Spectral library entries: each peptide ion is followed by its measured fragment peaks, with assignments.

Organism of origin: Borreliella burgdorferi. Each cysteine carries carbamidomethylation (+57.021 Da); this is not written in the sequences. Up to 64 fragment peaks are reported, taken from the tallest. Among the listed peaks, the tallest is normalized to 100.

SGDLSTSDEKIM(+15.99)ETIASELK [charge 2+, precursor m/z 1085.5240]
• 129.1024: 10% [y1-H2O]
• 130.0864: 5% [y1-NH3]
• 147.1130: 11% [y1]
• 260.0882: 36% [b3]
• 260.1973: 21% [y2]
• 345.1777: 8% [a4]
• 371.2299: 6% [y3-H2O]
• 373.1727: 9% [b4]
• 389.2407: 5% [y3]
• 442.1944: 5% [b5-H2O]
• 460.2052: 9% [b5]
• 476.2729: 18% [y4]
• 543.2426: 4% [b6-H2O]
• 547.3104: 20% [y5]
• 561.2533: 5% [b6]
• 660.3945: 6% [y6]
• 747.3307: 6%
• 756.3365: 5%
• 761.4423: 8% [y7]
• 763.3128: 5% [b8]
• 805.9073: 4%
• 856.4310: 7%
• 867.9482: 6%
• 890.4845: 7% [y8]
• 892.3547: 4% [b9]
• 899.9467: 9%
• 924.4904: 9%
• 956.4904: 12%
• 973.5217: 13% [y9-CH4SO]
• 974.5253: 13% [y9-CH4SO M+1]
• 1011.0123: 4%
• 1020.4551: 5% [b10]
• 1037.5203: 9% [y9]
• 1038.5237: 10% [y9 M+1]
• 1045.0254: 14%
• 1053.5277: 7% [parent-CH4SO^2+]
• 1054.0302: 100%
• 1068.0188: 4%
• 1077.0238: 16% [parent-NH3^2+]
• 1087.6095: 9%
• 1105.5377: 4% [a11]
• 1106.5420: 5% [a11 M+1]
• 1116.5276: 5%
• 1133.5359: 11% [b11]
• 1134.5382: 14% [b11 M+1]
• 1150.6039: 7% [y10]
• 1151.6077: 11%
• 1214.7034: 5% [y11-CH4SO]
• 1215.7054: 6% [y11-CH4SO M+1]
• 1278.6996: 4% [y11]
• 1279.7025: 8%
• 1343.7429: 4% [y12-CH4SO]
• 1344.7474: 8%
• 1407.7416: 5% [y12]
• 1408.7454: 9%
• 1459.7732: 6%
• 1511.6622: 4%
• 1523.7694: 8%
• 1546.8047: 11%
• 1610.8042: 10%
• 1647.8529: 7%
• 1711.8535: 8%
• 1734.8838: 8%
• 1798.8844: 7%
Reliability: near certain

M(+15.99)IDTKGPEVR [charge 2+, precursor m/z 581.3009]
• 84.0809: 16% [Imm-K-NH3]
• 86.0966: 20% [Imm-L/I]
• 102.0551: 5% [Imm-E]
• 110.0714: 100%
• 129.1024: 29%
• 130.0865: 16%
• 133.0432: 5%
• 136.0759: 32%
• 138.0663: 4%
• 147.1130: 17%
• 169.1338: 18%
• 175.1192: 10% [y1]
• 178.1342: 8%
• 197.1287: 6% [b2-CH4SO]
• 209.1035: 4%
• 215.1393: 4%
• 223.1556: 35%
• 230.1504: 4% [int. TK]
• 233.1321: 38% [a2]
• 251.1506: 17%
• 260.1973: 3%
• 261.1272: 10% [b2]
• 265.1187: 5%
• 274.1878: 23% [y2]
• 284.1242: 4% [int. GPE]
• 312.1561: 8% [b3-CH4SO]
• 324.1307: 5%
• 362.1832: 7%
• 376.1544: 11% [b3]
• 380.1930: 3% [b7^2+]
• 393.7273: 9% [y7^2+]
• 413.2040: 4% [b4-CH4SO]
• 451.2405: 9% [y8^2+]
• 477.2025: 4% [b4]
• 478.2049: 6%
• 500.2836: 10% [y4]
• 507.7846: 4% [y9^2+]
• 512.7756: 8%
• 532.9249: 5%
• 540.2933: 6%
• 540.7900: 8%
• 549.3022: 31% [parent-CH4SO^2+]
• 557.3052: 74% [y5]
• 566.5113: 4%
• 572.2934: 3% [parent-H2O^2+]
• 609.3252: 5%
• 613.2892: 6%
• 619.7756: 4%
• 620.0256: 5%
• 626.2975: 4%
• 626.7992: 7%
• 657.6332: 3%
• 685.4005: 24% [y6]
• 699.6376: 3%
• 708.3304: 4%
• 743.3460: 3%
• 743.8489: 9%
• 786.4477: 35% [y7]
• 794.8560: 4%
• 883.4624: 4% [y8-H2O]
• 884.4515: 5% [y8-NH3]
• 901.4738: 68% [y8]
• 1014.5591: 6% [y9]
• 1024.5424: 4%
Reliability: near certain